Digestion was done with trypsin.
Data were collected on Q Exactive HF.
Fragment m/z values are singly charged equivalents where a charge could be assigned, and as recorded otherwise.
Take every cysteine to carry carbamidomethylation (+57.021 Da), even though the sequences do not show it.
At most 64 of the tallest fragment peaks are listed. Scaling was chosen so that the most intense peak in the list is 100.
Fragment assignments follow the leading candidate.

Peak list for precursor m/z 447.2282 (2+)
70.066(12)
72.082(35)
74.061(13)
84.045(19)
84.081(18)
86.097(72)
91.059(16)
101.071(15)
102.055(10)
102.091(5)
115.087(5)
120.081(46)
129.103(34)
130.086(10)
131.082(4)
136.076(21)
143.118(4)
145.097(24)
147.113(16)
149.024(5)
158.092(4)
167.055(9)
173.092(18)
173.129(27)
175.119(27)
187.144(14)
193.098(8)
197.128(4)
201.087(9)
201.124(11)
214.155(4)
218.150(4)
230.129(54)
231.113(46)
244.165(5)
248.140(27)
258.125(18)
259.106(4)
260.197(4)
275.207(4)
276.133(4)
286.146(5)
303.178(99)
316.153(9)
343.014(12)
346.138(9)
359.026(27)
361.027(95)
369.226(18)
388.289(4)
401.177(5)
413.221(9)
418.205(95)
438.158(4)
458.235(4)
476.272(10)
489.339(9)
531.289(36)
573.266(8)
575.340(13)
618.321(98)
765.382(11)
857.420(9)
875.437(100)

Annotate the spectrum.
303.178 is y3; 618.321 is y6; 418.205 is y4; 86.097 is immonium L/I; 120.081 is immonium F; 531.289 is y5; 248.140 is a2; 175.119 is y1; 173.129 is int(SL-CO); 84.045 is immonium Q-NH3; 258.125 is b2-H2O; 101.071 is a1; 201.124 is int(SL); 346.138 is b3-NH3; 316.153 is int(SLD); 573.266 is b5-H2O; 401.177 is y4-NH3; 259.106 is b2-NH3; 276.133 is b2; 158.092 is y1-NH3; 458.235 is b4-H2O

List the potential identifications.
{"QFSLDGAR": "near certain, 99%"}

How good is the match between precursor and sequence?
By calculation the m/z is 447.2274, which means an error of +1.8 ppm.